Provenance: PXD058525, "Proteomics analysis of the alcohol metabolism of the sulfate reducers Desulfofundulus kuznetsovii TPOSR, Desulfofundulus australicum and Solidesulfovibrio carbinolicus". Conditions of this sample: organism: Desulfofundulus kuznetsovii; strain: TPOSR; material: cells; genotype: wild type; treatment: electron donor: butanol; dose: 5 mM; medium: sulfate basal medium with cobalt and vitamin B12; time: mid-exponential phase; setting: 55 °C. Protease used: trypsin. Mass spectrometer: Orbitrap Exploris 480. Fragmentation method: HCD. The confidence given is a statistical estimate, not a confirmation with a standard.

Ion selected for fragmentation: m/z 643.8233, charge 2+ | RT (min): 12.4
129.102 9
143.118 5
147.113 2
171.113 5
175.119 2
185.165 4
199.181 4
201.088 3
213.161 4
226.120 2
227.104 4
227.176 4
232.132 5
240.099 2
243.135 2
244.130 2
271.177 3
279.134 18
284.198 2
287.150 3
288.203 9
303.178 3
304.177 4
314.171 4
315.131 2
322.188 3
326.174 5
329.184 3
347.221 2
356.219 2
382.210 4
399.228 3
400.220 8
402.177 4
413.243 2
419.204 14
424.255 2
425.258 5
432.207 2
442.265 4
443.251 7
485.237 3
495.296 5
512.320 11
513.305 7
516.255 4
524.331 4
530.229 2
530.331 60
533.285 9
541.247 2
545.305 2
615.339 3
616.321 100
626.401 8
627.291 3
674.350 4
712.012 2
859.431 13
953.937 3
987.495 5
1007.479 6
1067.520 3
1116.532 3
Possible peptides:
  GLEQGQEELAGR | very likely, 90%
Modifications: none
Elemental formula: C52H87N17O21
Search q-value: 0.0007
Termini: one end was not made by the enzyme
Order taken from the database: G1-L2, E8-L9, A10-G11
Peak annotations:
175.119: y1
303.178: y3
545.305: y5
674.350: y6
859.431: y8
987.495: y9
1116.532: y10
171.113: b2
485.237: b5
143.118: a2